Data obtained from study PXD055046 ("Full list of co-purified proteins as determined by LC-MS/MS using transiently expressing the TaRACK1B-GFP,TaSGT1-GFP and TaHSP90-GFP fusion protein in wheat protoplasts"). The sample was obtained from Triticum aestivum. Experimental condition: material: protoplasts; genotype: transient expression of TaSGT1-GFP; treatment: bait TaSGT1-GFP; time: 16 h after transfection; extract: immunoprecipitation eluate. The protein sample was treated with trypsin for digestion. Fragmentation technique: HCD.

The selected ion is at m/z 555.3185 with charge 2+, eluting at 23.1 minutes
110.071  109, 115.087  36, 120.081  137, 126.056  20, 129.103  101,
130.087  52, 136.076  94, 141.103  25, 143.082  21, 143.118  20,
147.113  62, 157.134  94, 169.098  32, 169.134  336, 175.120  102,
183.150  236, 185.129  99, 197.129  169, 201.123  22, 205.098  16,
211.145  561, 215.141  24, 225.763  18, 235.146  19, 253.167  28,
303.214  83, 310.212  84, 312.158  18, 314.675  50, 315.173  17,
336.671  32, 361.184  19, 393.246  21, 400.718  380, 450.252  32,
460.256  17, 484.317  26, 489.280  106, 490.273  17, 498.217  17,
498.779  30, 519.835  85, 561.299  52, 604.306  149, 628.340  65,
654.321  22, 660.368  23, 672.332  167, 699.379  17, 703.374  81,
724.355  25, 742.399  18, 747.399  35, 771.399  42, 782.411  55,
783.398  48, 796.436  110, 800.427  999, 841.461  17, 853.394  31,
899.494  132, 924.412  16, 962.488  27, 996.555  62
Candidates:
1. LPVPVDADRK | firm
Formula: C49H84N14O15; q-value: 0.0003
Peaks accounted for: 147.113 [y1]; 303.214 [y2]; 489.280 [y4]; 604.306 [y5]; 703.374 [y6]; 800.427 [y7]; 400.718 [y7(2+)]; 899.494 [y8]; 450.252 [y8(2+)]; 996.555 [y9]; 498.779 [y9(2+)]; 211.145 [b2]; 310.212 [b3]; 129.103 [y1-H2O]; 130.087 [y1-NH3]; 782.411 [y7-H2O]; 783.398 [y7-NH3]; 183.150 [a2]; 169.134 [int PV-CO]; 197.129 [int PV]; 312.158 [int PVD]; 498.217 [int PVDAD]; 654.321 [int PVDADR]